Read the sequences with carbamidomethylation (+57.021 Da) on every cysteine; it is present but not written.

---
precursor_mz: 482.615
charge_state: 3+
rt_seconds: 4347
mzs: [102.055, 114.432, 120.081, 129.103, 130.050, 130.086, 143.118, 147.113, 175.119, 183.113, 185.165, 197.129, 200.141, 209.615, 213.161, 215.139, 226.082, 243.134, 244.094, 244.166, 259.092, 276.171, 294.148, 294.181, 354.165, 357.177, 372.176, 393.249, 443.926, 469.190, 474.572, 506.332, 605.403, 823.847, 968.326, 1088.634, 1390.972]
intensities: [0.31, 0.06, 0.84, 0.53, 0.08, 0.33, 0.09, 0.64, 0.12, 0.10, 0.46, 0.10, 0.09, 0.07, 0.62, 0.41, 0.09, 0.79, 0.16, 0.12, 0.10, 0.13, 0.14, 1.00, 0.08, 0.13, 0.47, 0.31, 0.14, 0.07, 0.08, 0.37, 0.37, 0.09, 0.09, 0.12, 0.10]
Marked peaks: 102.06 -> imm. E, 120.08 -> imm. F, 129.10 -> y(1)-H2O+, 130.09 -> y(1)-NH3+, 147.11 -> y(1)+, 185.17 -> int(IV-CO), 197.13 -> y(3)++, 213.16 -> int(IV), 215.14 -> a(2)+, 226.08 -> int(EN-H2O), 243.13 -> b(2)+, 244.09 -> int(EN), 259.09 -> int(EE), 276.17 -> y(2)-H2O+, 294.18 -> y(2)+, 354.17 -> b(3)-H2O+, 357.18 -> int(LEN), 372.18 -> b(3)+, 393.25 -> y(3)+, 506.33 -> y(4)+, 605.40 -> y(5)+
Leading candidate: IEELENIVLVFK
Reliability: very high
Other contenders: -
Calculated monoisotopic mass: 1444.8177 Da; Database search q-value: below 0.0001; Protein match: Cell division protein ZapB (HMPREF9195_00958, A0AA87NSJ2); Position in protein: 42-53

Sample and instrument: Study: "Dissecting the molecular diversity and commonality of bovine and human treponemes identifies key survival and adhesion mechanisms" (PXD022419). The sample: material: cell pellet. The peptides come from proteins digested with trypsin. Instrument used: Q Exactive.